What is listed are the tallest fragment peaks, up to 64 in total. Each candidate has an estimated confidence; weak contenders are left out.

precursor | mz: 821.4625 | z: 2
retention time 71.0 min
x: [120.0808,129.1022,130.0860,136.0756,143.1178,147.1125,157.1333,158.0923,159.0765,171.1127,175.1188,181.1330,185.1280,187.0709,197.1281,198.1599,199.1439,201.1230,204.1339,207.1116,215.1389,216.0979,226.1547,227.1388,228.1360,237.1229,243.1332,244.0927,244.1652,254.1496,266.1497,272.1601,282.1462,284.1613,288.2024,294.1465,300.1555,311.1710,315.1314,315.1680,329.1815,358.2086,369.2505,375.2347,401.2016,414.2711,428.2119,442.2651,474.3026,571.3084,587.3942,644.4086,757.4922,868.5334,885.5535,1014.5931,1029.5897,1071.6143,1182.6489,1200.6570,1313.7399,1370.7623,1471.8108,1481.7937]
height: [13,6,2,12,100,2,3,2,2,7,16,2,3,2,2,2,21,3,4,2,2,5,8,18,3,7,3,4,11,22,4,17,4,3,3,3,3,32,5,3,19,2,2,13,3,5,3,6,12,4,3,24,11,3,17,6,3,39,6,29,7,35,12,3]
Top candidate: (+57.02)-LTGLEGEQLGIVSLR
Estimated confidence: 0.85
Other possibilities: n/a
Modified residues: carbamidomethylation on the N-terminus
Chemical formula: C71H124N20O24
Mass error: +0.4 ppm
Matched intensity: 77%
Backbone bonds with an ion: 13 of 14
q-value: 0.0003
Protein: Translation initiation factor IF-3 (infC, P0A709)
Species: Escherichia coli
Matched peaks:
143.1178  a1
1071.6143  y10
1370.7623  y13
311.1710  b3-H2O
1200.6570  y11
644.4086  y6
254.1496  b2-H2O
329.1815  b3
272.1601  b2
885.5535  y8
175.1188  y1
375.2347  y3
1471.8108  y14
474.3026  y4
244.1652  a2
757.4922  y7
171.1127  b1
1313.7399  y12
1182.6489  y11-H2O
442.2651  b4
1014.5931  y9
414.2711  a4
315.1314  internal-GEQ
282.1462  internal-GLE-H2O
571.3084  b5
300.1555  internal-GLE
288.2024  y2
243.1332  internal-LE
401.2016  internal-TGLE
428.2119  internal-GEQL
201.1230  internal-SL
159.0765  internal-TG
358.2086  y3-NH3
158.0923  y1-NH3
187.0709  internal-EG
215.1389  internal-LE-CO

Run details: The material is from Escherichia coli. Digestion was done with trypsin. Acquisition: HCD on Q Exactive.